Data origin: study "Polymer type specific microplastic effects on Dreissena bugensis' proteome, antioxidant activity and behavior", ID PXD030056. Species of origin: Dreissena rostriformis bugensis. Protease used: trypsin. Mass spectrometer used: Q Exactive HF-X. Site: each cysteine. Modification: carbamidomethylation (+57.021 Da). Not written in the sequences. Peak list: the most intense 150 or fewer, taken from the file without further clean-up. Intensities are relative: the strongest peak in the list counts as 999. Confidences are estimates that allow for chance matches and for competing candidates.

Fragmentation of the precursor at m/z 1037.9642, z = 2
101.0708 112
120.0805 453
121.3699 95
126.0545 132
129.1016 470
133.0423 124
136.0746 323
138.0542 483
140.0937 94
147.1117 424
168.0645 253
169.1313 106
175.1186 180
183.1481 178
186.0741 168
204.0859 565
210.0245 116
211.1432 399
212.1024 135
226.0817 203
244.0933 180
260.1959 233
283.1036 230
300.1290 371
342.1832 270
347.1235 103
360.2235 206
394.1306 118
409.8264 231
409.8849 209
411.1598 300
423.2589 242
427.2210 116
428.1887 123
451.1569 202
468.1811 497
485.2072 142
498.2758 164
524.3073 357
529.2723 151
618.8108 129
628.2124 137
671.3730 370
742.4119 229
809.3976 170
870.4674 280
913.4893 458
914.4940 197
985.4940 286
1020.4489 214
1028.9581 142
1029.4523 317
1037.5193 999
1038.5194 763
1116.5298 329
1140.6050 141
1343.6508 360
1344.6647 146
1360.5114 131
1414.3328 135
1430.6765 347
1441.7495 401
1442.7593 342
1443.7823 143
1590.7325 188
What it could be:
  QGNQGCSGGLMDQAFTYIK - 99%
Molecular formula: C87H135N25O30S2; Theoretical neutral mass: 2073.9248 Da; Intensity explained: 46%; Protein match: Cathepsin L (DPMN_181180, A0A9D4DFR1); Protein positions: 174-192; Observed mass: 2073.914 Da
Marked peaks: 147.1117 (y1), 260.1959 (y2), 423.2589 (y3), 524.3073 (y4), 671.3730 (y5), 742.4119 (y6), 870.4674 (y7), 985.4940 (y8), 1116.5298 (y9), 1343.6508 (y12), 1430.6765 (y13), 1590.7325 (y14), 300.1290 (b3), 428.1887 (b4), 485.2072 (b5), 129.1016 (y1-H2O), 283.1036 (b3-NH3), 411.1598 (b4-NH3), 468.1811 (b5-NH3), 628.2124 (b6-NH3), 101.0708 (a1), 1028.9581 (prec-H2O++), 1029.4523 (prec-NH3++), 244.0933 (int DQ), 120.0805 (immonium F), 133.0423 (immonium C(cam)), 136.0746 (immonium Y), 1344.6647 (y12 M+1)